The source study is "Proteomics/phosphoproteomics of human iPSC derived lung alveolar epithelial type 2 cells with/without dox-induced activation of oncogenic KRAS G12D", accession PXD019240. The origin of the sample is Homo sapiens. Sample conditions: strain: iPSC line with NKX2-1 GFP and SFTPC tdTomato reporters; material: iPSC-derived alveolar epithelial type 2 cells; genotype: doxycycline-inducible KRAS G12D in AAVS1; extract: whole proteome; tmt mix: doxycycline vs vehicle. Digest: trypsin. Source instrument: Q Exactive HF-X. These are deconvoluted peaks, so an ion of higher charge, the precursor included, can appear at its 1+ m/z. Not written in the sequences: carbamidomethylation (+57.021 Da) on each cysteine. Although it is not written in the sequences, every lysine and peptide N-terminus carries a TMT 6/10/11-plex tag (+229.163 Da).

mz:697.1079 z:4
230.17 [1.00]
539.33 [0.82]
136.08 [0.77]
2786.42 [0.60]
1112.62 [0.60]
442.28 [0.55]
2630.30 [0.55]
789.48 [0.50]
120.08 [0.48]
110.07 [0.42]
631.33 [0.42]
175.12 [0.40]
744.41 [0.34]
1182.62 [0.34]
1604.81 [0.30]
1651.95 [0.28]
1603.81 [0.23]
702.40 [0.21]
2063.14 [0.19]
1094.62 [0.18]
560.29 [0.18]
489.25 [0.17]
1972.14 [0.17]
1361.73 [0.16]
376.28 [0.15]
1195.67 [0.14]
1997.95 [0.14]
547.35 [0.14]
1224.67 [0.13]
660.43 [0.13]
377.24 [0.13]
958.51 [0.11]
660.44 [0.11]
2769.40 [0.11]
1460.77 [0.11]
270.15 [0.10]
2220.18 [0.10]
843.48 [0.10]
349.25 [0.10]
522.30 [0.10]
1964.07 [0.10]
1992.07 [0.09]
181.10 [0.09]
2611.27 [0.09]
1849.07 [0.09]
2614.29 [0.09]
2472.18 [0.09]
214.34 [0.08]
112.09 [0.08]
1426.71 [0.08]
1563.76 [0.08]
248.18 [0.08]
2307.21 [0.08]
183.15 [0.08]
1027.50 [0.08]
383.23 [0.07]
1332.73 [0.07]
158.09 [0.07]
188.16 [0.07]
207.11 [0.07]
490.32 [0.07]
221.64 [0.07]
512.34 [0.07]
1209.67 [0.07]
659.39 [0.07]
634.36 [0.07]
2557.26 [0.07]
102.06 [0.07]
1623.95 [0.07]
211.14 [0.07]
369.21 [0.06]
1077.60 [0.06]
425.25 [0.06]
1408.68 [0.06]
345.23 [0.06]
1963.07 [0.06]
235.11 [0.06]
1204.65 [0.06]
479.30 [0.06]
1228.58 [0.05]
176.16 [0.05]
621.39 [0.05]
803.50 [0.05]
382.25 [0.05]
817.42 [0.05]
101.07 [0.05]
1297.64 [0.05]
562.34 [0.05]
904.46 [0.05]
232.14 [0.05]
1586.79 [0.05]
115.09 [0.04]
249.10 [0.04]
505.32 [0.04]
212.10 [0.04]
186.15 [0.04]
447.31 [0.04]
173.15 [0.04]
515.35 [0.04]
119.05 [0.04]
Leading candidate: FLGLYRDEHQDFMDEQKR
Match confidence: very high
Calculated mass: 2784.4059 Da
Mass error: -1.2 ppm
From protein: Small ribosomal subunit protein mS33 (MRPS33, Q9Y291)
Residues: 67-84
Organism: Homo sapiens
Measured neutral mass: 2784.402 Da
Order not shown by the fragments: Y5-D7, E8-Q10, F12-D14, Q16-K17
Annotated peaks: [(101.07, "imm. Q"), (102.06, "imm. E"), (110.07, "imm. H"), (112.09, "imm. R-NH3"), (120.08, "imm. F"), (136.08, "imm. Y"), (158.09, "y1-NH3"), (175.12, "y1"), (230.17, "tag ion"), (349.25, "a1"), (377.24, "b1"), (490.32, "b2"), (515.35, "y2-NH3"), (547.35, "b3"), (660.43, "b4"), (660.44, "y3"), (789.48, "y4"), (1077.60, "b7-NH3"), (1094.62, "b7"), (1182.62, "y7"), (1297.64, "y8"), (1408.68, "y9-NH3"), (1586.79, "b11-NH3"), (1603.81, "b11"), (1604.81, "b11 13C")]